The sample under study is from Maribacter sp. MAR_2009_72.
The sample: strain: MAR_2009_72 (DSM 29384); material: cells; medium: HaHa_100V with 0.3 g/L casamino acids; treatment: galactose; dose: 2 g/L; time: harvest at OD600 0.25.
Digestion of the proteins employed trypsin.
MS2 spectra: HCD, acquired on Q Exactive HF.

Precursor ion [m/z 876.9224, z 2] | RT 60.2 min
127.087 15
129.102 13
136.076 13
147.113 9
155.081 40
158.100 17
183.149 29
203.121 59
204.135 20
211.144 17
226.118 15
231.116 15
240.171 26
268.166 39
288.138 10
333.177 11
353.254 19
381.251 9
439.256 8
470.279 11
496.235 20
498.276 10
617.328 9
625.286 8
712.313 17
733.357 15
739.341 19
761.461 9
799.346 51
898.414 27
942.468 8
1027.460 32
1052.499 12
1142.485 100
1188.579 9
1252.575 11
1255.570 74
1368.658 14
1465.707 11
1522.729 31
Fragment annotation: [(147.11, "y1 +K"), (204.14, "y2 +G"), (333.18, "y3 +E"), (496.24, "y4 +Y"), (625.29, "y5 +E"), (712.31, "y6 +S"), (799.35, "y7 +S"), (898.41, "y8 +V"), (1027.46, "y9 +E"), (1142.49, "y10 +D"), (1255.57, "y11 +I"), (1368.66, "y12 +I"), (1465.71, "y13 +P"), (733.36, "y13++"), (1522.73, "y14 +G"), (231.12, "b2 +MV"), (288.14, "b3 +G"), (498.28, "b5 +PI"), (129.10, "y1-H2O"), (203.12, "a2"), (470.28, "a5"), (127.09, "GP-CO internal"), (155.08, "GP internal"), (183.15, "PI-CO internal"), (211.14, "PI internal"), (268.17, "GPI internal"), (381.25, "GPII internal"), (439.26, "PIID internal"), (136.08, "immonium Y")]
Top hit: MVGPIIDEVSSEYEGK, probability 99%
Calculated mass: 1751.8288 Da; Mass error: +0.8 ppm; Intensity explained: 83%; Cleavages seen: 14 of 15; Protein match: Thioredoxin (trxA, A0A223V2S7); Location: 35-50; Measured neutral mass: 1751.830 Da; Order not shown by the fragments: M1-V2